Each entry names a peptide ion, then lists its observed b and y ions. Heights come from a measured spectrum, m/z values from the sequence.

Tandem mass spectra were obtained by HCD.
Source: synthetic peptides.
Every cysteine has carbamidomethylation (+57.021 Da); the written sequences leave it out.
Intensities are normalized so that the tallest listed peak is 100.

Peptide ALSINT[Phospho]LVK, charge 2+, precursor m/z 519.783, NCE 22
147.113  4 = y1
185.128  31 = b2
246.181  2 = y2
272.160  5 = b3
427.723  10 = y7^2+
484.265  8 = y8^2+
540.279  1 = y4
654.322  11 = y5
767.406  10 = y6
854.438  100 = y7
967.522  1 = y8

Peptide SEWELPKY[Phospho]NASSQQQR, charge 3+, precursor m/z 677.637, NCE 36
175.119  26 = y1
217.082  31 = b2
280.151  1 = y4^2+
303.178  14 = y2
403.161  17 = b3
431.236  27 = y3
532.204  18 = b4
559.295  27 = y4
645.288  26 = b5
646.327  61 = y5
693.292  2 = b11^2+
693.812  100 = y11^2+
733.359  76 = y6
742.341  2 = b6
750.354  19 = y12^2+
804.396  26 = y7
907.915  7 = y14^2+
918.439  25 = y8
1113.465  1 = b8
1161.468  29 = y9
1227.508  2 = b9
1289.563  6 = y10
1386.616  10 = y11

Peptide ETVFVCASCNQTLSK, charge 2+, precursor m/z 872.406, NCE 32
147.113  9 = y1
231.098  24 = b2
234.145  29 = y2
330.166  49 = b3
347.229  12 = y3
448.277  21 = y4
477.234  26 = b4
576.335  8 = y5
584.758  8 = y10^2+
634.292  2 = y11^2+
690.378  13 = y6
736.333  2 = b6
850.409  20 = y7
937.441  51 = y8
1008.478  47 = y9
1168.509  100 = y10
1267.577  50 = y11
1397.582  3 = b12
1414.645  26 = y12
1513.714  1 = y13

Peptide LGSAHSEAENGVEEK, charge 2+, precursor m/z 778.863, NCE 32
147.113  31 = y1
171.113  6 = b2
258.145  53 = b3
276.155  45 = y2
405.198  30 = y3
466.241  52 = b5
498.723  5 = b10^2+
504.266  8 = y4
527.233  19 = b11^2+
553.273  19 = b6
561.288  16 = y5
576.768  4 = b12^2+
614.776  75 = y11^2+
641.289  8 = b13^2+
650.294  17 = y12^2+
675.331  20 = y6
682.315  19 = b7
693.810  25 = y13^2+
722.321  31 = y14^2+
753.353  20 = b8
804.373  14 = y7
875.411  27 = y8
882.395  26 = b9
996.438  14 = b10
1004.453  30 = y9
1053.460  36 = b11
1091.485  100 = y10
1152.528  29 = b12
1228.544  34 = y11
1281.571  28 = b13
1299.581  3 = y12
1410.613  11 = b14

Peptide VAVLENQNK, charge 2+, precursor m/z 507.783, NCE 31
147.113  37 = y1
171.113  86 = b2
261.156  33 = y2
270.181  33 = b3
373.196  7 = y6^2+
422.730  12 = y7^2+
503.257  31 = y4
632.300  73 = y5
745.384  100 = y6
844.452  68 = y7
868.452  4 = b8
915.489  34 = y8

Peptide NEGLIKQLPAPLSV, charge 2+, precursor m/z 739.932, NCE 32
118.086  4 = y1
205.118  39 = y2
244.093  47 = b2
301.114  48 = b3
318.202  6 = y3
392.222  4 = b7^2+
414.198  44 = b4
415.255  100 = y4
448.764  4 = b8^2+
486.292  6 = y5
497.290  8 = b9^2+
527.282  15 = b5
532.809  8 = b10^2+
581.335  12 = b11^2+
583.345  35 = y6
655.377  4 = b6
696.429  5 = y7
783.436  21 = b7
824.488  2 = y8
896.520  48 = b8
952.583  17 = y9
993.573  5 = b9
1064.610  65 = b10
1178.751  2 = y11
1235.772  7 = y12
1274.747  4 = b12

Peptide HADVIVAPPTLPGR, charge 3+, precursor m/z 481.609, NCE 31
175.119  11 = y1
209.103  10 = b2
268.645  3 = b5^2+
318.179  5 = b6^2+
320.692  36 = y6^2+
324.130  13 = b3
329.193  18 = y3
369.219  88 = y7^2+
423.199  41 = b4
442.277  9 = y4
536.283  63 = b5
543.325  19 = y5
635.351  43 = b6
640.378  100 = y6
706.388  27 = b7
737.430  52 = y7
808.468  7 = y8
907.536  1 = y9

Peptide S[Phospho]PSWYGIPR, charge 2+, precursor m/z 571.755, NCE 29
175.119  8 = y1
265.058  17 = b2
272.172  41 = y2
352.090  7 = b3
385.256  4 = y3
396.214  5 = y6^2+
442.277  58 = y4
488.256  9 = y8^2+
605.341  88 = y5
791.420  100 = y6
878.452  18 = y7

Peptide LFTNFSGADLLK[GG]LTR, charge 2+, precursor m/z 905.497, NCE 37
175.119  20 = y1
261.160  55 = b2
276.167  15 = y2
362.207  6 = b3
389.251  25 = y3
476.250  3 = b4
522.314  3 = y8^2+
623.319  4 = b5
631.389  26 = y4
744.473  21 = y5
857.557  62 = y6
972.584  32 = y7
1043.621  18 = y8
1100.642  75 = y9
1187.674  100 = y10
1334.743  32 = y11
1448.786  17 = y12
1549.833  13 = y13

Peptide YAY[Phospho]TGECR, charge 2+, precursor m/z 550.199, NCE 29
175.119  8 = y1
235.108  36 = b2
335.150  16 = y2
464.192  4 = y3
468.668  20 = y7^2+
478.137  25 = b3
521.214  31 = y4
579.185  4 = b4
622.261  56 = y5
765.249  1 = b6
865.291  100 = y6
936.328  52 = y7